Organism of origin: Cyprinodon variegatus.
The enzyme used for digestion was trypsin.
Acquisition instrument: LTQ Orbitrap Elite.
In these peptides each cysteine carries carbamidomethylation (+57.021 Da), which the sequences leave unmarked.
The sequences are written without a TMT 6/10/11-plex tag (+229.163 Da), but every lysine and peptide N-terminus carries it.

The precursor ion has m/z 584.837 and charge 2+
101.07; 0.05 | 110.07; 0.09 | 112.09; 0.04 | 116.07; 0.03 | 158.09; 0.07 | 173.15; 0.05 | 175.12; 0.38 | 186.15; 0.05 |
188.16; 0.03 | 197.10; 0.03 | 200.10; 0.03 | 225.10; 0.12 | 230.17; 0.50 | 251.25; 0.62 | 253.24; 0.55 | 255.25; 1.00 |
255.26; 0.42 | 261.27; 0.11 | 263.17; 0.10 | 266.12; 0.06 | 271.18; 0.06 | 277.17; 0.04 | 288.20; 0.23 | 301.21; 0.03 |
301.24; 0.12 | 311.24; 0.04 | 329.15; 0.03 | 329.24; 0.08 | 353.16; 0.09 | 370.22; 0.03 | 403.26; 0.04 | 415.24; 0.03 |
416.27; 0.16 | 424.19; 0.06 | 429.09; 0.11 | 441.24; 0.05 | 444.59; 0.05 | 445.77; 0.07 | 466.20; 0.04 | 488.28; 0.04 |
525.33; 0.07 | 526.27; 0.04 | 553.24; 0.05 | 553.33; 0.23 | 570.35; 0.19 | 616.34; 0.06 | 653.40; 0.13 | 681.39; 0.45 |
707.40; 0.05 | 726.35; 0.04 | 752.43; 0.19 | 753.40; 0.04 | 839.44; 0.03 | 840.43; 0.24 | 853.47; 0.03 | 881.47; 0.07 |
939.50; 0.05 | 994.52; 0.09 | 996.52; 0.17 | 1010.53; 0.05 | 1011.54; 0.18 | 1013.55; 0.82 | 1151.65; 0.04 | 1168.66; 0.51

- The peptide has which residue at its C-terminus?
  R = arginine.

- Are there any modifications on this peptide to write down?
  No, nothing to report.

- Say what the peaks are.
  175.12 [y1]; 288.20 [y2]; 488.28 [y4]; 616.34 [y5]; 753.40 [y6]; 840.43 [y7]; 329.24 [b1]; 416.27 [b2]; 553.33 [b3]; 681.39 [b4]; 752.43 [b5]; 881.47 [b6]; 441.24 [b6++]; 158.09 [y1-NH3]; 271.18 [y2-NH3]; 301.24 [a1]; 525.33 [a3]; 653.40 [a4]; 853.47 [a6]; 1168.66 [parent]; 329.15 [internal QAE]; 353.16 [internal SHQ]; 424.19 [internal SHQA]; 466.20 [internal HQAE]; 101.07 [immonium Q]; 110.07 [immonium H]; 112.09 [immonium R-NH3]; 230.17 [intact tag]

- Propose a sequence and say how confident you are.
  VSHQAELR (0.99)

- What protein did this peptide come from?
  Serpin domain-containing protein (A0A3Q2DLZ7), residues 344 to 351.